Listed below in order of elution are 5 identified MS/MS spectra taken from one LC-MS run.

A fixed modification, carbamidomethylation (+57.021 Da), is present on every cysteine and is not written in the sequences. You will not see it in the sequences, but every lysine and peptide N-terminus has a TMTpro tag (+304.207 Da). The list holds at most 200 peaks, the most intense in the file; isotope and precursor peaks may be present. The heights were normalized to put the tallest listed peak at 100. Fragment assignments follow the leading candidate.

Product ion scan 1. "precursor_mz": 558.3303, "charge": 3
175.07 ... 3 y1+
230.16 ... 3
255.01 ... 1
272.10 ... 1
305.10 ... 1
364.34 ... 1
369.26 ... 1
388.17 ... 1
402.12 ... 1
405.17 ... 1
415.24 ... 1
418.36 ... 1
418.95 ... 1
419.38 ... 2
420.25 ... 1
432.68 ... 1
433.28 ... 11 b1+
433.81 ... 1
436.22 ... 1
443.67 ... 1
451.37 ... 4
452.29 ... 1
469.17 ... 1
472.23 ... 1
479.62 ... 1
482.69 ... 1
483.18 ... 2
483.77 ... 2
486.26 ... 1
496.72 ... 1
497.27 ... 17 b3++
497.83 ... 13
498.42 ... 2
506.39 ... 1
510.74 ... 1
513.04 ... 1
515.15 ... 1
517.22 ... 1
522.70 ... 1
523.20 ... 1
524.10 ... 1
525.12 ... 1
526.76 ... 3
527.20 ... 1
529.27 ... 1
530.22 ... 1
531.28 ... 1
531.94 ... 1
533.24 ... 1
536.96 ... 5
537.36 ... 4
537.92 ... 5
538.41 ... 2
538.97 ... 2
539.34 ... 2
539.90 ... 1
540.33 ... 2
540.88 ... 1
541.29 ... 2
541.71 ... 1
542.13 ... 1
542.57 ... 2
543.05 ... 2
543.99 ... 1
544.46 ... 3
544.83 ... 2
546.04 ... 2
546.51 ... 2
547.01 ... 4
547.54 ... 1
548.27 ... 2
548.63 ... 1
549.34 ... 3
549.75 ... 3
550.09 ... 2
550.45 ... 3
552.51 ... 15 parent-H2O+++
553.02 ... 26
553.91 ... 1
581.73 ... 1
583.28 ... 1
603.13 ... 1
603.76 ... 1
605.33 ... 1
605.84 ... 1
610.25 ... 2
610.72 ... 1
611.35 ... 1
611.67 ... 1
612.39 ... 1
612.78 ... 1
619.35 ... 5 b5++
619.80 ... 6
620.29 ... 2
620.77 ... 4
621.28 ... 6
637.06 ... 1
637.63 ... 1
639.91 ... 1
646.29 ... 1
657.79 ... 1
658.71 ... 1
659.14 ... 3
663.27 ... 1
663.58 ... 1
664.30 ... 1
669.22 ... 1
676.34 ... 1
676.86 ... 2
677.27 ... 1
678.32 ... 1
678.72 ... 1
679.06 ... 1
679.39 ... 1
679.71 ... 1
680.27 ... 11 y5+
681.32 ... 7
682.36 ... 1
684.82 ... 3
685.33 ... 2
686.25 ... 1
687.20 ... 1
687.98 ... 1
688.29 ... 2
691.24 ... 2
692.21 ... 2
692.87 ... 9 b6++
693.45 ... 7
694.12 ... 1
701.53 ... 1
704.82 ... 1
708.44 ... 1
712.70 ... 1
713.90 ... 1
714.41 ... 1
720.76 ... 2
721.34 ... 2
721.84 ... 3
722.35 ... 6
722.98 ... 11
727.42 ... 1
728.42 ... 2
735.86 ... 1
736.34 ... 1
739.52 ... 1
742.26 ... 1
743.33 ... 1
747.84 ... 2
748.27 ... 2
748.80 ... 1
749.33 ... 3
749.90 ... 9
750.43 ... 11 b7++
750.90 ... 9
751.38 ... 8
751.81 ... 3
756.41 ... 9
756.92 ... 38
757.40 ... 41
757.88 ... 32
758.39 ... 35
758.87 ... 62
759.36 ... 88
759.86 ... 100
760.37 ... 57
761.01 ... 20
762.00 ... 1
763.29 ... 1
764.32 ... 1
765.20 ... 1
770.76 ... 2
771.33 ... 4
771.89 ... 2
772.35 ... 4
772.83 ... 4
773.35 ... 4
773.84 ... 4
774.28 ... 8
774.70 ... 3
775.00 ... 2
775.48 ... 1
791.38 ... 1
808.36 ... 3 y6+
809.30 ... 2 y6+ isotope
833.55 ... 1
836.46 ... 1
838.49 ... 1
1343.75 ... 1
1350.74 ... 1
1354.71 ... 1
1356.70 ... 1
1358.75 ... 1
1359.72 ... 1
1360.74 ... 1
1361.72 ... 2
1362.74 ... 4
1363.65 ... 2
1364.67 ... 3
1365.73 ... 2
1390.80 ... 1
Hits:
#1 QKQPFFNR	very likely, 90%

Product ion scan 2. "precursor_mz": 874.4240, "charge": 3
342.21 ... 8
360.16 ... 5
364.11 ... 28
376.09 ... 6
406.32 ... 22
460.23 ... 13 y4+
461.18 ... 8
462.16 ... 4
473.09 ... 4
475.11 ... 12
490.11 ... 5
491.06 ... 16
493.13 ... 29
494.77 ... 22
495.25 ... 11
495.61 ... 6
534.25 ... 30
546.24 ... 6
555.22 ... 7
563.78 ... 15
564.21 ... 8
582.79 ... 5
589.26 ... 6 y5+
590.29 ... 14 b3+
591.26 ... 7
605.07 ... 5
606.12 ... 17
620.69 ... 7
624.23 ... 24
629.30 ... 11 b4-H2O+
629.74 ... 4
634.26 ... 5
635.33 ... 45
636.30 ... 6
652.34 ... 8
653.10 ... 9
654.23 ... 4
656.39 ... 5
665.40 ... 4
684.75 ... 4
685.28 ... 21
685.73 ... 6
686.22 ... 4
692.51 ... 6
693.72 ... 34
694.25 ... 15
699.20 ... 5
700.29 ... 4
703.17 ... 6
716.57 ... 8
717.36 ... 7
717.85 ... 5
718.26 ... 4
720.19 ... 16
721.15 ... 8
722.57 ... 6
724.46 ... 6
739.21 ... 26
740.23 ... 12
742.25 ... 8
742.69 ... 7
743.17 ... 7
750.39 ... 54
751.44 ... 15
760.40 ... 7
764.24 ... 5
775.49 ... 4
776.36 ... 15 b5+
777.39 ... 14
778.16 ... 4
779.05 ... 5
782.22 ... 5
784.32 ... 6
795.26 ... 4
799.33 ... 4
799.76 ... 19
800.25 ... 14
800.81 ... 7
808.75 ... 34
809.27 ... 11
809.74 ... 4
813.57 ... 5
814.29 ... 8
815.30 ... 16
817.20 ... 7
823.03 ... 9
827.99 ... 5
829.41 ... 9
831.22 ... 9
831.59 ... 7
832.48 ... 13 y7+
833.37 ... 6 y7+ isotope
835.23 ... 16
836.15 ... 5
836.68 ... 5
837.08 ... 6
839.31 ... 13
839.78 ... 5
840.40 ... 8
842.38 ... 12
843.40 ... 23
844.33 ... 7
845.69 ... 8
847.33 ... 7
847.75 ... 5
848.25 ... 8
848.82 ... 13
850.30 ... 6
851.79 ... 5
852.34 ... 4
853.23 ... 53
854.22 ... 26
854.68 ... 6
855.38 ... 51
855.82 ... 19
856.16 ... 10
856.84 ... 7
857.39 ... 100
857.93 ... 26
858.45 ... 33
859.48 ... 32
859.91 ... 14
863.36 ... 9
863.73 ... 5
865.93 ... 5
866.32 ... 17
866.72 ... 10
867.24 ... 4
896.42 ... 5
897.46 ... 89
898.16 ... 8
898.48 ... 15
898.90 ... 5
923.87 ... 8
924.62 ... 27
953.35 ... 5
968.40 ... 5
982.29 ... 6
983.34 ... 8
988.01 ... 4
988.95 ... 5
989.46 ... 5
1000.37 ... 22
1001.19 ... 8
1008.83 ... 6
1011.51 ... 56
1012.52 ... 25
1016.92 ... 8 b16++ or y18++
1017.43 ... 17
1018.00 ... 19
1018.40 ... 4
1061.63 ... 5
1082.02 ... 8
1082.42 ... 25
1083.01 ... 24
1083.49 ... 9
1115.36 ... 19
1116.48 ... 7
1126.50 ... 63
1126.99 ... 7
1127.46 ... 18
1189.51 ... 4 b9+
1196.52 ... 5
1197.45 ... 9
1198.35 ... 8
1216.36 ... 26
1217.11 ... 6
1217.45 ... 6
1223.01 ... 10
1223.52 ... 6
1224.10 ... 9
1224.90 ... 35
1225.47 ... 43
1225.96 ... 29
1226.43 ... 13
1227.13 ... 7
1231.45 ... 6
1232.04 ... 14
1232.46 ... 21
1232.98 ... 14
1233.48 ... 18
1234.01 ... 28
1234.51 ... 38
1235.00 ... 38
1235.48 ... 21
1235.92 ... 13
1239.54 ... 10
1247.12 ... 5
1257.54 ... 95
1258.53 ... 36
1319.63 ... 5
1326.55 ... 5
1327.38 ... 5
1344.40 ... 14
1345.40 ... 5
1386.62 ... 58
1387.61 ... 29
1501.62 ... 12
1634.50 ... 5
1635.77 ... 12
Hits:
#1 GVEGELGNEESLDRNEEGLDR	very likely, 90%

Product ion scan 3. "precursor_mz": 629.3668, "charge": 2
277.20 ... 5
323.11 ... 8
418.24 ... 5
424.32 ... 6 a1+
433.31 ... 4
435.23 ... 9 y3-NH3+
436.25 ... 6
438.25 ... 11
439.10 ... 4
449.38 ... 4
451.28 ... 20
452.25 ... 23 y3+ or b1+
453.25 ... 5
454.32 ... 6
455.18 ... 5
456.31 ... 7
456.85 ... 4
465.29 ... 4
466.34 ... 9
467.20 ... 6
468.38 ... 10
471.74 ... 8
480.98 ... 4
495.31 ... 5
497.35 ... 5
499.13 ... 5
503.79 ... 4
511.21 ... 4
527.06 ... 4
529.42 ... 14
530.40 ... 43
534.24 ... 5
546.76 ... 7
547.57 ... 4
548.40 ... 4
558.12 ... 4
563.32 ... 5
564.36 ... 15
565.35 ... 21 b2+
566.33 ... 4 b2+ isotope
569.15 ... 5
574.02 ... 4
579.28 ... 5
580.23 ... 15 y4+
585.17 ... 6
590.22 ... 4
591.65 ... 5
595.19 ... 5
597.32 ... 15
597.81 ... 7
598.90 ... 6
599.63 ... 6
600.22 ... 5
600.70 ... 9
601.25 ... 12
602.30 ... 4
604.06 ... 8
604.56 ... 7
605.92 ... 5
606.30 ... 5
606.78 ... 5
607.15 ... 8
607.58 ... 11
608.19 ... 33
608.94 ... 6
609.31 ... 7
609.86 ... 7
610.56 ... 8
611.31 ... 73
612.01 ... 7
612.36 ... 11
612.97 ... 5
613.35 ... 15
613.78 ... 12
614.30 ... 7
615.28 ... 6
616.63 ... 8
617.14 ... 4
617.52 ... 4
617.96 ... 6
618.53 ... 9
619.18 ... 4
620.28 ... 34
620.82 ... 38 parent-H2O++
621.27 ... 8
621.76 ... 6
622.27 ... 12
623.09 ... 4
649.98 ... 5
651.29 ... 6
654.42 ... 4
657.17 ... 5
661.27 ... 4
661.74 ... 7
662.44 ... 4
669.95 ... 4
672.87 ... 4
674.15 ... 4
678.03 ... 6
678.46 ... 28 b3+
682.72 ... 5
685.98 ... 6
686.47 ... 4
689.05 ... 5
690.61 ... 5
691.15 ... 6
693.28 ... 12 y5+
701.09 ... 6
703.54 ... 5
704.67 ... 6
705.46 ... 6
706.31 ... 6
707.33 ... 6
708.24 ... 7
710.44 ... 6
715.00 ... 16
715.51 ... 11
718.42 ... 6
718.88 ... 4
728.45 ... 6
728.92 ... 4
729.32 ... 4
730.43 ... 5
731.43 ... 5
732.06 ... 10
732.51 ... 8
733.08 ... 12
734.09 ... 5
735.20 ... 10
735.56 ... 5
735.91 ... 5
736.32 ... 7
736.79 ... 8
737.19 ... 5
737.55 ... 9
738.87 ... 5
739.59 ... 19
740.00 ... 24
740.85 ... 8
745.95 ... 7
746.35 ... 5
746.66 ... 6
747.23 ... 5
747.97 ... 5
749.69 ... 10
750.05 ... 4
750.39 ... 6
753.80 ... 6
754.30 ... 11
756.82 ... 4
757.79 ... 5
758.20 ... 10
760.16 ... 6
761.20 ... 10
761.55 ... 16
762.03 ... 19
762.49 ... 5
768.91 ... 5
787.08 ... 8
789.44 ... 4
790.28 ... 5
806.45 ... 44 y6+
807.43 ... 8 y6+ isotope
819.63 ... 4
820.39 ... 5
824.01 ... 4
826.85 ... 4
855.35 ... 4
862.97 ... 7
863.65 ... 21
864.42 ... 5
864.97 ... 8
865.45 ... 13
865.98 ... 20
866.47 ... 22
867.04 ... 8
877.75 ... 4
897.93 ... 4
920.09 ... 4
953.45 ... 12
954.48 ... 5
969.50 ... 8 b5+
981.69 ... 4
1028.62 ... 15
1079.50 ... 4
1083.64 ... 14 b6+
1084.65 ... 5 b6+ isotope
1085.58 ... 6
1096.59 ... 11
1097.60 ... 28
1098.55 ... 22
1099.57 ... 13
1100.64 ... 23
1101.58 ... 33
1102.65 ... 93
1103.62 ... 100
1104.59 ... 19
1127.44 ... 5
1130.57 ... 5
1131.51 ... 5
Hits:
#1 FLIQYNR	very likely, 90%

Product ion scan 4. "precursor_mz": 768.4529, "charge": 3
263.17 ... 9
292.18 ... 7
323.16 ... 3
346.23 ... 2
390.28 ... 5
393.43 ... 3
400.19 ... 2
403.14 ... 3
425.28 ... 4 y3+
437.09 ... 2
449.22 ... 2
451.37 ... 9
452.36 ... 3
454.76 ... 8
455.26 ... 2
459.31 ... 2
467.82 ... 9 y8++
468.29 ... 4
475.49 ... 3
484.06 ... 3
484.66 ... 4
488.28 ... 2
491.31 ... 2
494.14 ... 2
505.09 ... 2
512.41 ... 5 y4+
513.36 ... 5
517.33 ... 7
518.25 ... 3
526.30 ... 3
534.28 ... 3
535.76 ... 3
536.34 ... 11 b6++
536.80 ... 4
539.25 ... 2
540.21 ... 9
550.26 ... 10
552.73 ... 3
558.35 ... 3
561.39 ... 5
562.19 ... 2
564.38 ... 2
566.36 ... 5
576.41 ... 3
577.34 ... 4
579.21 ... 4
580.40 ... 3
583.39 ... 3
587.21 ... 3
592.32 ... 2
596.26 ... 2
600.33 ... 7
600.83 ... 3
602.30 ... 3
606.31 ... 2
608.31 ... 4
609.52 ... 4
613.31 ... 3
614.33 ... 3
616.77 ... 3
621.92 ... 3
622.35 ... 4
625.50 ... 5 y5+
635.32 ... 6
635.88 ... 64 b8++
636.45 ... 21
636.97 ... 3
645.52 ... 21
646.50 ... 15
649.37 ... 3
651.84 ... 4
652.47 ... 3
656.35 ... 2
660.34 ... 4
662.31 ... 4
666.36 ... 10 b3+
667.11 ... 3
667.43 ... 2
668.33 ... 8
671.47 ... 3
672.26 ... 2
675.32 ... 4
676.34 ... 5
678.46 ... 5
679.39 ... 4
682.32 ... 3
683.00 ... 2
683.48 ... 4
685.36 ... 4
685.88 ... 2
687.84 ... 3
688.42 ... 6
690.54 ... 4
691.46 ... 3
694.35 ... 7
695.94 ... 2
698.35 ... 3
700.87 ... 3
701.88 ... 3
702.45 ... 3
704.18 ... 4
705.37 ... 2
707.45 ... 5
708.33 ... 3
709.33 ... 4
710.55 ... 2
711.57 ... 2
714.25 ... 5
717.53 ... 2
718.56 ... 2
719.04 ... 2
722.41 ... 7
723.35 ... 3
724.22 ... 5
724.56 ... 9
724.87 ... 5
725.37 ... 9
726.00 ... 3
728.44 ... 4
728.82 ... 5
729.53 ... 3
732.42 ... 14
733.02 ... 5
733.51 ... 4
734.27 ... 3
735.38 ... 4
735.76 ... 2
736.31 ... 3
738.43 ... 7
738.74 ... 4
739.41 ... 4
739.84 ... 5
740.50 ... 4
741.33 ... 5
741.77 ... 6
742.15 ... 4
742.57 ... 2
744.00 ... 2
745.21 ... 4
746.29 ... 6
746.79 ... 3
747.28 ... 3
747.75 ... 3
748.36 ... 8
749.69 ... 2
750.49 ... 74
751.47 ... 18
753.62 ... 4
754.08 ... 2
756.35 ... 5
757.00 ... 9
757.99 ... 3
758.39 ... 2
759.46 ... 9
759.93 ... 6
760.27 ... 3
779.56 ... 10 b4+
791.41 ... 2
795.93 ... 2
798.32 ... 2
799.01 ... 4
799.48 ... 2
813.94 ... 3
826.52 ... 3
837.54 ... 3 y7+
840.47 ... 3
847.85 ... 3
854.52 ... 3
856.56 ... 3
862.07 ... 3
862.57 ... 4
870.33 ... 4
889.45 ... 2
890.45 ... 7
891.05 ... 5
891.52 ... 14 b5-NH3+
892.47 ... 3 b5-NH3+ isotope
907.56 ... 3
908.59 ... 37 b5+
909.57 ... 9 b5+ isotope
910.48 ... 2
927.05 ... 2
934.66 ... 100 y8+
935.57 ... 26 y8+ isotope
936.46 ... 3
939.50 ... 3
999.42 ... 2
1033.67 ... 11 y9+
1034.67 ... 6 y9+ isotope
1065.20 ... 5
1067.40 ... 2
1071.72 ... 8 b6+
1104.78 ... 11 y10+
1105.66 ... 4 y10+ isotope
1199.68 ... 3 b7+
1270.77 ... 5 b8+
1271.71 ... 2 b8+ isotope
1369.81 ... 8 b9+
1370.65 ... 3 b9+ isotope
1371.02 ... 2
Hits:
#1 TLFLEYQAVPVILSHLR	near certain, 99%

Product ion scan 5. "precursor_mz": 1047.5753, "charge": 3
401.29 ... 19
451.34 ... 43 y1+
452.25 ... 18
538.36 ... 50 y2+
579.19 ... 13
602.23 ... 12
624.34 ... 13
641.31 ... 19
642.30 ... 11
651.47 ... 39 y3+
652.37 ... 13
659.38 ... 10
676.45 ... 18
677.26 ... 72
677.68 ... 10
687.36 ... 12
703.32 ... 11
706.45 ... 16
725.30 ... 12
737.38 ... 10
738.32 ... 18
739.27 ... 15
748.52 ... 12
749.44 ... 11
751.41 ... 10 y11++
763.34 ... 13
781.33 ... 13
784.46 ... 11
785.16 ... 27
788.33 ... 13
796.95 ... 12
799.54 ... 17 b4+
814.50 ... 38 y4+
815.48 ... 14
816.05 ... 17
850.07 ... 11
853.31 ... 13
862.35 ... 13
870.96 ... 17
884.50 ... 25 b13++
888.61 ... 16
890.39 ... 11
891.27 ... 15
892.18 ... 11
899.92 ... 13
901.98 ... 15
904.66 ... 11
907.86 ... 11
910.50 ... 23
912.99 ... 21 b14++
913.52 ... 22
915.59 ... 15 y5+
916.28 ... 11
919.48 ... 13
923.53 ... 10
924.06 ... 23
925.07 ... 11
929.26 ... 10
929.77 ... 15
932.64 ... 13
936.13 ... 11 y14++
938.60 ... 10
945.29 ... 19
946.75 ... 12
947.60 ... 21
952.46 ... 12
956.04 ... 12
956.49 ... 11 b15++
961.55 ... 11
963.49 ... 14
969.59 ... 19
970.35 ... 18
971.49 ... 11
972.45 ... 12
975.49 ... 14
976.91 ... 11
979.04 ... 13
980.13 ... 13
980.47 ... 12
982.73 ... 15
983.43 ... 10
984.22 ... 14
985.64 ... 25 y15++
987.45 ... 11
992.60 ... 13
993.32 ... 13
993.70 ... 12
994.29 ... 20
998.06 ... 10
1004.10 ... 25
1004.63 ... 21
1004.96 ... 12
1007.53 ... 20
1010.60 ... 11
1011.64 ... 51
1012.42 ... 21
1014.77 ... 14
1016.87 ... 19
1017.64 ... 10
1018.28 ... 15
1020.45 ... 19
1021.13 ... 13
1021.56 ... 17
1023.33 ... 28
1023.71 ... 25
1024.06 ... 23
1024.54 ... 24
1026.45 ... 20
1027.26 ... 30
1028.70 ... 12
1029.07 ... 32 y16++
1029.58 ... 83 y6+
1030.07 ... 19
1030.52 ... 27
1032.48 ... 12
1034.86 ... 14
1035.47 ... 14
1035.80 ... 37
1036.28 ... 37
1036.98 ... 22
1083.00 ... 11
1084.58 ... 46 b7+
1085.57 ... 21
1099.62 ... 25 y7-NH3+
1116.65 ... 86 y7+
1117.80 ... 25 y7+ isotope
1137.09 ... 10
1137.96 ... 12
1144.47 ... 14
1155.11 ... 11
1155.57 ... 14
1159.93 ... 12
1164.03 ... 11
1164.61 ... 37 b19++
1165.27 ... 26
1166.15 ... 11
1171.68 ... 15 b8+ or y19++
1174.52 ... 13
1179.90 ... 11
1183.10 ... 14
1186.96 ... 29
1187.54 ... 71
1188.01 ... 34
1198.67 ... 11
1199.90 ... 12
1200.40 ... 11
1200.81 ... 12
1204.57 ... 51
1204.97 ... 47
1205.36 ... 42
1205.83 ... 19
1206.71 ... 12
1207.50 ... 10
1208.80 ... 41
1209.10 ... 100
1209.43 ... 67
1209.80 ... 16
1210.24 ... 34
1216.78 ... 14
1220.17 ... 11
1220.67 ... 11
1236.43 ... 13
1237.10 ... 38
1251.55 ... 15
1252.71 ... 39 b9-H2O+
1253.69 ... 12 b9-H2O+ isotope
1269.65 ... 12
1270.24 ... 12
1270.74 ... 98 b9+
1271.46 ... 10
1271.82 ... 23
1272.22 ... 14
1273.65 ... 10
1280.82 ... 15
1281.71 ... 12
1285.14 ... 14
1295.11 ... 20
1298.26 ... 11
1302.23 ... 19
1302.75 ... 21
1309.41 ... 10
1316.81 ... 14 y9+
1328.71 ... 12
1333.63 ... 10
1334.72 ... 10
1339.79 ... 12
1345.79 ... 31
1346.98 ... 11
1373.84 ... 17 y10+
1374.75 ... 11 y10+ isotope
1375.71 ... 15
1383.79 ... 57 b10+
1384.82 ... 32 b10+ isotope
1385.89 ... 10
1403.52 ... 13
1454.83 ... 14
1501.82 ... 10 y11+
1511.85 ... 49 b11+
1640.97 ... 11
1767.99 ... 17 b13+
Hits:
#1 FSLFGDISVLQQQGSLSNTYLSK	near certain, 99%

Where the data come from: Sample source (organism): Homo sapiens. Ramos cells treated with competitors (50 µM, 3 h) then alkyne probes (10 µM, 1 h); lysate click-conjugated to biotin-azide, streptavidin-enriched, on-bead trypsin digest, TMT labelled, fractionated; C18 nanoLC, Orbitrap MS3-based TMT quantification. Sample conditions: strain: Ramos; material: cells; extract: streptavidin enrichment of probe-labelled proteins (protein-directed ABPP); method: TMT multiplex, MS3, Orbitrap; multiplexed conditions: DMSO or competitors FWG-1A, FWG-1B, FWG-2A, FWG-2B (50 µM, 3 h) followed by alkyne probes FWG-3A, FWG-3B, FWG-4A, FWG-4B (10 µM, 1 h); fraction: 01. Enzymatic digestion was performed using trypsin. Fragmentation by CID. MS2 resolution: low (0.5 m/z tolerance).